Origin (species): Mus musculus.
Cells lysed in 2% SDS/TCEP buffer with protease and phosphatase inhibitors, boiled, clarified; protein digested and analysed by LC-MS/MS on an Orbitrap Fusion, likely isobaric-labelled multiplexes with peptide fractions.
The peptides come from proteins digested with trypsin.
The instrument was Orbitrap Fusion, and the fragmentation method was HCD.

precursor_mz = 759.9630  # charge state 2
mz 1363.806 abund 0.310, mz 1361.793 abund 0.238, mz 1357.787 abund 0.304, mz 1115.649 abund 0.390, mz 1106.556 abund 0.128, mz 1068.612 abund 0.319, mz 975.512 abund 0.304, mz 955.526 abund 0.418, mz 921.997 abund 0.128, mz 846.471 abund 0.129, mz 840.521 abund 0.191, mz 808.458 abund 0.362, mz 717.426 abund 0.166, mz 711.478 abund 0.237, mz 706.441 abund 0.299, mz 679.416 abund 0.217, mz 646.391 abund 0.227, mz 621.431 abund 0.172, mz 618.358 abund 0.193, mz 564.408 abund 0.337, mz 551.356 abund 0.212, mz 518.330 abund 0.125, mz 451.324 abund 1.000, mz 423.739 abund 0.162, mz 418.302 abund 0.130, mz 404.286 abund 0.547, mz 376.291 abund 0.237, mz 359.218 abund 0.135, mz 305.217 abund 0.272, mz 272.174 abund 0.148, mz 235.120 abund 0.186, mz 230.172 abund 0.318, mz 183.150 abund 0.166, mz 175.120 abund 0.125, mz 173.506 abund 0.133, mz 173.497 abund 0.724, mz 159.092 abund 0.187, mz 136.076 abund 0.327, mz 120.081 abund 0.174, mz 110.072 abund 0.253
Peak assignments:
120.081 → F immonium
305.217 → whole tag
376.291 → a1
404.286 → b1
451.324 → y1
551.356 → b2
564.408 → y2
679.416 → b3
711.478 → y3
808.458 → b4
840.521 → y4
955.526 → b5
1068.612 → b6
1115.649 → y6
Proposed peptide: (tmtpro)-VFQEFIK(tmtpro) (firm)
PTMs: a TMTpro tag on the N-terminus and a TMTpro tag on K7
Formula: C61[13C]14H117N11[15N]4O17
Theoretical neutral mass: 1517.9103 Da
Backbone bonds with an ion: 6 of 6
From protein: Annexin A6 (Anxa6, P14824)
Location: 562-568
Order not fixed by the main ion series: none